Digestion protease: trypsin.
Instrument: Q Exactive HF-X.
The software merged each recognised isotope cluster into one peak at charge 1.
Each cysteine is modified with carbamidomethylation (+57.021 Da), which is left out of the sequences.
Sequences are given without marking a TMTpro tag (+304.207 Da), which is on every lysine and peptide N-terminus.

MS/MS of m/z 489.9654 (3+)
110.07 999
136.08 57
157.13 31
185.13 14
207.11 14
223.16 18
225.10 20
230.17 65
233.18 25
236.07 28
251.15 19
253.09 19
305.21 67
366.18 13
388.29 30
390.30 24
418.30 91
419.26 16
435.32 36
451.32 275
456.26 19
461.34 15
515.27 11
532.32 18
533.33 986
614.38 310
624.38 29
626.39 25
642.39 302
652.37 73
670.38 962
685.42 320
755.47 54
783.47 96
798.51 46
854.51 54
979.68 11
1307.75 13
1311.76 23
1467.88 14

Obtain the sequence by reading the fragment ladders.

Precursor m/z = 489.9654, charge = 3+, neutral mass = 1466.874 Da.

y ladder from the C-terminus, baseline water + proton = 19.018:
y1 451.32: +432.30 = K(+304.21)
y2 614.38: +163.06 = Y
y3 685.42: +71.04 = A
y4 798.51: +113.09 = L/I
The last y ion falls 669.37 short of MH+, which corresponds to an unresolved gap

b ladder (N-terminus first), start = proton (1.007):
b1 418.30: +417.29 = L/I with the terminal +304.21
b2 533.33: +115.03 = D
b3 670.38: +137.05 = H
b4 783.47: +113.09 = L/I
b5 854.51: +71.04 = A
(MH+ - H2O) less the final b ion: 595.36 = a gap consistent with K(+304.21) + Y

Peptide: LDHLAYK | calculated mass: 1466.874 Da. Note that the steps do not separate L from I.

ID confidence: almost certain
Identified fragments:
| m/z | ion |
|---|---|
| 451.32 | y_1 +K |
| 614.38 | y_2 +Y |
| 685.42 | y_3 +A |
| 798.51 | y_4 +L |
| 418.30 | b_1 +L |
| 533.33 | b_2 +D |
| 670.38 | b_3 +H |
| 783.47 | b_4 +L |
| 854.51 | b_5 +A |
| 652.37 | b_3-18 |
| 390.30 | a_1 |
| 642.39 | a_3 |
| 755.47 | a_4 |
| 1467.88 | p |
| 157.13 | int. LA-28 |
| 185.13 | int. LA |
| 223.16 | int. HL-28 |
| 225.10 | int. DH-28 |
| 251.15 | int. HL |
| 253.09 | int. DH |
| 366.18 | int. DHL |
| 110.07 | Imm-H |
| 136.08 | Imm-Y |
| 305.21 | cleaved tag |